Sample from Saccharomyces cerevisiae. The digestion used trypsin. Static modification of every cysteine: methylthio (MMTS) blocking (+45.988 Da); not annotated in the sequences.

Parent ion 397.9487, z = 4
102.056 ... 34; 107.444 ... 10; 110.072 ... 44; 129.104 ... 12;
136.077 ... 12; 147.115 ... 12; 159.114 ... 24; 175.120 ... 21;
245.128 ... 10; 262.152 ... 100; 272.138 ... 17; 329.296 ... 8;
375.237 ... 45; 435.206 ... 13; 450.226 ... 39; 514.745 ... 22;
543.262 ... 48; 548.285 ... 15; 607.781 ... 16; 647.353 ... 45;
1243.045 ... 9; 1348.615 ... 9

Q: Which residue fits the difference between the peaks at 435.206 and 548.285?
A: The gap comes to 113.079. The residue that fits is leucine or isoleucine (L/I), residue mass 113.084.

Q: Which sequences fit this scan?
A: RDYLVHDEGEISR (near certain, 99%)

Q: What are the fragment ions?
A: immonium E = 102.056, immonium H = 110.072, immonium Y = 136.077, y1 = 175.120, y2-NH3 = 245.128, y2 = 262.152, b2 = 272.138, y3 = 375.237, b3 = 435.206, b7²⁺ = 450.226, b8²⁺ = 514.745, b9²⁺ = 543.262, b4 = 548.285, b10²⁺ = 607.781, b5 = 647.353

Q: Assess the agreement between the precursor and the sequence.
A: Expected m/z 397.9483; deviation +1.0 ppm.

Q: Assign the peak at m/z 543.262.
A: The ion b9²⁺ accounts for m/z 543.262: the first 9 residues (RDYLVHDEG), charge 2+.

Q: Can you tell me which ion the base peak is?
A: The annotation at m/z 262.152 is y2, which stands for the last 2 residues (SR), charge 1+.

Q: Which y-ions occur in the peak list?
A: y1, y2 and y3.